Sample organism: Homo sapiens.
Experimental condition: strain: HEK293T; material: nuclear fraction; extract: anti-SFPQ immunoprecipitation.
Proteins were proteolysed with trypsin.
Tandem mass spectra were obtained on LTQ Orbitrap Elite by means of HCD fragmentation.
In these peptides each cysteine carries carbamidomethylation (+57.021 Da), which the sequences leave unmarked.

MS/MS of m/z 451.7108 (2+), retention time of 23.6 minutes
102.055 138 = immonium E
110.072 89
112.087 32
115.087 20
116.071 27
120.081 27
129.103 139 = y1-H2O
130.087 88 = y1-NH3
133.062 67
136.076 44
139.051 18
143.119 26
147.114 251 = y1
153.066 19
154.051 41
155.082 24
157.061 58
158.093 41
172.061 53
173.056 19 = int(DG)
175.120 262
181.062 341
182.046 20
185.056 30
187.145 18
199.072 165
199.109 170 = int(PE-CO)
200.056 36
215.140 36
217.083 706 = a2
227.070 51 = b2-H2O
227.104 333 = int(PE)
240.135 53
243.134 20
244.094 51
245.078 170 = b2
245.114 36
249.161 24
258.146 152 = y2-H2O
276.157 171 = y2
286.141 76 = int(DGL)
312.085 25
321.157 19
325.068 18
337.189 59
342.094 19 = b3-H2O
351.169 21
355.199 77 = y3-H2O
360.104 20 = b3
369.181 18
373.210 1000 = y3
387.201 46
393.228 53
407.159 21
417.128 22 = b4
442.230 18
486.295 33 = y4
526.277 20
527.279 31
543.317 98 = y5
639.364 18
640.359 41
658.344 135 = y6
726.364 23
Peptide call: DEDGLPEK (confidence 99%)
Bonds covered: 6 of 7
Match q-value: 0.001
Observed mass: 901.407 Da
Stretches of unproven order: D1-E2